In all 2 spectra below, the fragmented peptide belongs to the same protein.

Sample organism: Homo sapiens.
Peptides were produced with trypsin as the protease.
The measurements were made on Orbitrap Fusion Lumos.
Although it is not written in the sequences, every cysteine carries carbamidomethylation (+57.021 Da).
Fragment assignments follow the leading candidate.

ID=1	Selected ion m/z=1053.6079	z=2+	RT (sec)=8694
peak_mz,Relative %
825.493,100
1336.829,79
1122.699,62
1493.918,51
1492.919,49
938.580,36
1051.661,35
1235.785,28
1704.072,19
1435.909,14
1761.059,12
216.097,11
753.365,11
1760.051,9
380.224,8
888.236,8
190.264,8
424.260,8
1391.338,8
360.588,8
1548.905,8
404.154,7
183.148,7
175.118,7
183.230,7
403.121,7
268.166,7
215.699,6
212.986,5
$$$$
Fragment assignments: 175.12 [y1], 216.10 [b2], 268.17 [GPI internal], 404.15 [b4], 753.37 [b8-NH3], 825.49 [y7], 938.58 [y8], 1051.66 [y9], 1122.70 [y10], 1235.79 [y11], 1336.83 [y12], 1435.91 [y13], 1492.92 [y14], 1493.92 [y14 M+1], 1760.05 [y17], 1761.06 [y17 M+1]
Candidate: NTMGPIGVTLALLPLLQQAR
Confidence in the match: confident

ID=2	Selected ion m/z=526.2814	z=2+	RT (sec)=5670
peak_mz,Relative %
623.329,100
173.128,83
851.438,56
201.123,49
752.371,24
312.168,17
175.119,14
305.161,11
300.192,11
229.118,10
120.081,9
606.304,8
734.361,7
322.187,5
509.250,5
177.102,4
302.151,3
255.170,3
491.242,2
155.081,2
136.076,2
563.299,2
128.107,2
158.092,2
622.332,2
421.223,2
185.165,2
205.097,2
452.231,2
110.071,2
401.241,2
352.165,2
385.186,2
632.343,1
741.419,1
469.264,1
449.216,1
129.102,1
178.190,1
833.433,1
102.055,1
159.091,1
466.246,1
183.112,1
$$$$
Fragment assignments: 102.06 [imm E], 120.08 [imm F], 155.08 [PG internal], 158.09 [y1-NH3], 173.13 [a2], 175.12 [y1], 177.10 [GF-CO internal], 183.11 [b2-H2O], 201.12 [b2], 205.10 [GF internal], 229.12 [VE internal], 300.19 [b3], 302.15 [PGF internal], 305.16 [y2-NH3], 312.17 [y5++], 322.19 [y2], 352.17 [GFF internal], 449.22 [PGFF internal], 452.23 [y3-NH3], 509.25 [y4-NH3], 606.30 [y5-NH3], 623.33 [y5], 734.36 [y6-H2O], 752.37 [y6], 833.43 [y7-H2O], 851.44 [y7]
Candidate: SIVEPGFFR
Confidence in the match: confident

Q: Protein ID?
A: Retinol dehydrogenase 5 (RDH5, Q92781).

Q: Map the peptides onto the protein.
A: NTMGPIGVTLALLPLLQQAR (136-155), SIVEPGFFR (201-209).

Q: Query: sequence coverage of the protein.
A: Of 318 residues, they cover 29 (9%).